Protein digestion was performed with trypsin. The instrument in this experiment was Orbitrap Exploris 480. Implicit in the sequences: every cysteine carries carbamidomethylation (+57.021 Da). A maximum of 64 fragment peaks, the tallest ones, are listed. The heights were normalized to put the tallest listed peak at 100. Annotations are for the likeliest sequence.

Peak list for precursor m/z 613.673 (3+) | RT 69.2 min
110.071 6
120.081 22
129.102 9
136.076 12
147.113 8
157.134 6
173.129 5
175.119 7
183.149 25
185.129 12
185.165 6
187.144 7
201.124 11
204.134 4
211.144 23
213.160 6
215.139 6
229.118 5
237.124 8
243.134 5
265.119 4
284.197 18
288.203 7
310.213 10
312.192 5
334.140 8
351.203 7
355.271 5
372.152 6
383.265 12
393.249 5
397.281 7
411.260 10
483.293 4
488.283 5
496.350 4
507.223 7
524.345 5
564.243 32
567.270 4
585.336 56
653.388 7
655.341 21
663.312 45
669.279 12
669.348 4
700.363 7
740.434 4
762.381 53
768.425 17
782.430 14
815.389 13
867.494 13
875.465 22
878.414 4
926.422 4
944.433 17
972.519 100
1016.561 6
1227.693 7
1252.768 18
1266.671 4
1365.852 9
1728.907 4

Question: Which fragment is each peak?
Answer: y1-H2O (129.10), y1 (147.11), a2 (157.13), int. PL-CO (183.15), b2 (185.13), int. LV-CO (185.17), int. DL-CO (201.12), int. PL (211.14), int. LV (213.16), int. DL (229.12), b3 (284.20), int. LVP (310.21), int. AQGD (372.15), b5 (483.29), y4 (507.22), y5 (564.24), b7 (655.34), y6 (663.31), a8 (740.43), y7 (762.38), b8 (768.43), b9 (867.49), y8 (875.47), y9 (972.52)

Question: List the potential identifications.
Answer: LAVAQGDLVPLVVGCAEK
Match confidence: 0.99

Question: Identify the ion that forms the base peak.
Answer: You are looking at y9 at m/z 972.519, which corresponds to the last 9 residues (PLVVGCAEK), charge 1+.